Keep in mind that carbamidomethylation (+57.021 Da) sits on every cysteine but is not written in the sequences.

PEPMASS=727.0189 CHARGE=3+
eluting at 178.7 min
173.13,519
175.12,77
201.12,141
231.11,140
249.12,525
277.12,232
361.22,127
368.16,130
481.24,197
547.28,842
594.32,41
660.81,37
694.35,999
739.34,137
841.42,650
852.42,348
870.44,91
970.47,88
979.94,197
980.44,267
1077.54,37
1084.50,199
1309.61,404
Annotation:
mz,ion
175.12,y(1) +R
361.22,y(3) +SV
547.28,y(5) +GE
694.35,y(6) +F
841.42,y(7) +F
970.47,y(8) +E
1084.50,y(9) +N
1309.61,y(11) +PQ
277.12,b(2) +EF
870.44,b(7)
739.34,b(6)-H2O
852.42,b(7)-H2O
1077.54,b(9)-H2O
660.81,b(11)-H2O(2+)
249.12,a(2)
368.16,int. TEH
481.24,int. ITEH
Peptide call: EFITEHLPQNEFFGESVR (secure, 99%)
Mods: none
Matched intensity: 80%
Order not fixed by the main ion series: E1-F2, I3-L7, P8-Q9, G14-E15, S16-V17

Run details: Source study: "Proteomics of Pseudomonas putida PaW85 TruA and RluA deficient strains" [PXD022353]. Species of origin: Pseudomonas putida KT2440. Experimental condition: strain: PaW85 (KT2440 isogenic); material: whole cells; genotype: truA deletion; medium: M9 glucose + casamino acids; time: mid-log phase. Protein cleavage by trypsin. Spectra from LTQ Orbitrap XL.